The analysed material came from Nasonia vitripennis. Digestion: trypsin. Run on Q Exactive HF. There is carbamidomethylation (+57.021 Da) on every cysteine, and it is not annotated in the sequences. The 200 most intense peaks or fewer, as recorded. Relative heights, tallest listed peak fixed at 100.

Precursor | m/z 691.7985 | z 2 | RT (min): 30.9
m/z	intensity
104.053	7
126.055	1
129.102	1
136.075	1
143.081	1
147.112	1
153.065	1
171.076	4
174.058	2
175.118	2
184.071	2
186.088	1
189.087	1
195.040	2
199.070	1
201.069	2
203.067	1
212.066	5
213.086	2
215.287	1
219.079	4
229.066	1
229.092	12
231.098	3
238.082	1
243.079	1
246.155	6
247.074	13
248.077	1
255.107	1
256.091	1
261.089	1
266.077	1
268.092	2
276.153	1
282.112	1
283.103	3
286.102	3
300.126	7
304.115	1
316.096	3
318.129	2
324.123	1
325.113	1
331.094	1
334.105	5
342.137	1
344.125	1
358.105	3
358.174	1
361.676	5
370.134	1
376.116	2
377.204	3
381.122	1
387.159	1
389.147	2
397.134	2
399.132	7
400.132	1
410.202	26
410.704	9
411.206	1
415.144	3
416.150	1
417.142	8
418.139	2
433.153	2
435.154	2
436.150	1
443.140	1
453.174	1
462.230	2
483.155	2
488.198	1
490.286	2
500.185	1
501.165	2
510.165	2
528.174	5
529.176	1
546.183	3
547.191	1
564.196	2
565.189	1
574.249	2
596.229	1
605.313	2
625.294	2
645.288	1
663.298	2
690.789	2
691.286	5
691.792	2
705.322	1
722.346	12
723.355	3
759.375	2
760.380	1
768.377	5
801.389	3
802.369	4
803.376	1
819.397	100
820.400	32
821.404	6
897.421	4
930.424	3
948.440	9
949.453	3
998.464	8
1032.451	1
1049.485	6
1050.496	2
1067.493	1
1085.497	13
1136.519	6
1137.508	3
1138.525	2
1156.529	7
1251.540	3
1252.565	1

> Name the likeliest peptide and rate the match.
1. MDSTEPPYSEAR | 0.99

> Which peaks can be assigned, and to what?
819.397 [y7+], 820.400 [y7+ isotope], 410.202 [y7++], 247.074 [b2+], 722.346 [y6+], 948.440 [y8+], 410.704 [y7++ isotope], 417.142 [b4-H2O+], 104.053 [imm(M)], 1136.519 [y10+], 821.404 [y7+ 2nd isotope], 246.155 [y2+], 1049.485 [y9+], 334.105 [b3+], 361.676 [y6++], 171.076 [ST-H2O internal], 802.369 [y7-NH3+], 219.079 [a2+], 723.355 [y6+ isotope], 1251.540 [y11+], 316.096 [b3-H2O+], 546.183 [b5-H2O+], 286.102 [DST-H2O internal], 231.098 [TE internal], 930.424 [y8-H2O+], 801.389 [y7-H2O+], 625.294 [y5+], 433.153 [DSTE internal], 462.230 [y4+], 435.154 [b4+], 213.086 [TE-H2O internal], 1050.496 [y9+ isotope], 564.196 [b5+], 175.118 [y1+], 691.792 [parent++], 318.129 [STE internal], 574.249 [PPYSE internal], 803.376 [y7-NH3+ isotope], 229.066 [b2-H2O+], 645.288 [PPYSEA internal], 189.087 [ST internal], 248.077 [b2+ isotope], 411.206 [y7++ 2nd isotope], 203.067 [DS internal], 304.115 [DST internal], 1032.451 [y9-NH3+], 358.174 [y3-NH3+], 547.191 [b5-H2O+ isotope], 705.322 [y6-NH3+], 136.075 [imm(Y)]

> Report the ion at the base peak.
m/z 819.397 represents y7+, namely the last 7 residues (PPYSEAR), charge 1+.

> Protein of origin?
Elongation factor 1-alpha (100114226, A0A7M7LUH4), residues 155 to 166 (other genes whose proteins hold it: 2).

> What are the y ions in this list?
y1, y2, y4, y5, y6, y7, y8, y9, y10 and y11.

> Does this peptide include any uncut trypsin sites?
There are none.